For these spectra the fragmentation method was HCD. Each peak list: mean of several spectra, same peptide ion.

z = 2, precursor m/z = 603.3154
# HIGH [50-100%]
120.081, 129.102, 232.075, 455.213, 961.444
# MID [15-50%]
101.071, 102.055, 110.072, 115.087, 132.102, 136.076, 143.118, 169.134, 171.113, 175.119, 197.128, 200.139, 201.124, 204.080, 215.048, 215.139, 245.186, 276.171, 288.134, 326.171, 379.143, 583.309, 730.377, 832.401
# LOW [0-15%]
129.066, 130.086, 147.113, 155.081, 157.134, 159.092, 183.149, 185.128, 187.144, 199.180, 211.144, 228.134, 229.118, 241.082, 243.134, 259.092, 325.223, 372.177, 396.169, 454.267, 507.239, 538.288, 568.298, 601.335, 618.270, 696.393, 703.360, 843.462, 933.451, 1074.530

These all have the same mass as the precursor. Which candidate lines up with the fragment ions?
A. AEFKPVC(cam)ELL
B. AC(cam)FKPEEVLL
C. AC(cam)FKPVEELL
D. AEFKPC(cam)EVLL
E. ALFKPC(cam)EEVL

The peptide is AC(cam)FKPVEELL (C).

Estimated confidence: 99%
Identified fragments:
120.081: imm(F)
232.075: b(2)
961.444: b(8)
455.213: int PVEE
132.102: y(1)
245.186: y(2)
102.055: imm(E)
326.171: int PVE
832.401: b(7)
379.143: b(3)
204.080: a(2)
568.298: int PVEEL
703.360: b(6)
933.451: a(8)
1074.530: b(9)
454.267: int KPVE
507.239: b(4)
372.177: int EEL
325.223: int KPV